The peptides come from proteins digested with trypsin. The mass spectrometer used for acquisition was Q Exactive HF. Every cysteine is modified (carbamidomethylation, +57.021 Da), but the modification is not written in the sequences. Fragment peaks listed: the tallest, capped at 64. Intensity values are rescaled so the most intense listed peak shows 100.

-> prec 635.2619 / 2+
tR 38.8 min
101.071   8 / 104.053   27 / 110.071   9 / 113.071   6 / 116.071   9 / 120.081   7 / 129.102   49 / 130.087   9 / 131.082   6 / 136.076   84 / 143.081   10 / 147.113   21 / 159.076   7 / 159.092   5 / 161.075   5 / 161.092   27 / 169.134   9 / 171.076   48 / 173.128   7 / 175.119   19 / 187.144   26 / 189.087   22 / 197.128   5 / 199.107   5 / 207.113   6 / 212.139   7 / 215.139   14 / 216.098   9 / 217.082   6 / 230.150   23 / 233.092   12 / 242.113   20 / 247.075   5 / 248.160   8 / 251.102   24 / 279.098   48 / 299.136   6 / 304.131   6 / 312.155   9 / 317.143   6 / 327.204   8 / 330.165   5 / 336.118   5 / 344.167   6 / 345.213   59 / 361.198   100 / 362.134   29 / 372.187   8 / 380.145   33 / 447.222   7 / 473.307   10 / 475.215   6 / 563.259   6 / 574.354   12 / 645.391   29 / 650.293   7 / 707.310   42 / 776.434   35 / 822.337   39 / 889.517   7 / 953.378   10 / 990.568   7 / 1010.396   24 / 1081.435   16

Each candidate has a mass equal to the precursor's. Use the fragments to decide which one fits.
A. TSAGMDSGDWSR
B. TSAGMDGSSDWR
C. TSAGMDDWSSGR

Candidate B: TSAGMDGSSDWR. A count of matched b and y ions gives 9 for A, 11 for B and 8 for C.

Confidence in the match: 99%
Identified fragments: 104.053 = M immonium, 159.092 = W immonium, 161.092 = a2, 171.076 = b2-H2O, 175.119 = y1, 189.087 = b2, 216.098 = int. SAG, 242.113 = b3-H2O, 299.136 = b4-H2O, 317.143 = b4, 361.198 = y2, 563.259 = y4, 650.293 = y5, 707.310 = y6, 822.337 = y7, 953.378 = y8, 1010.396 = y9, 1081.435 = y10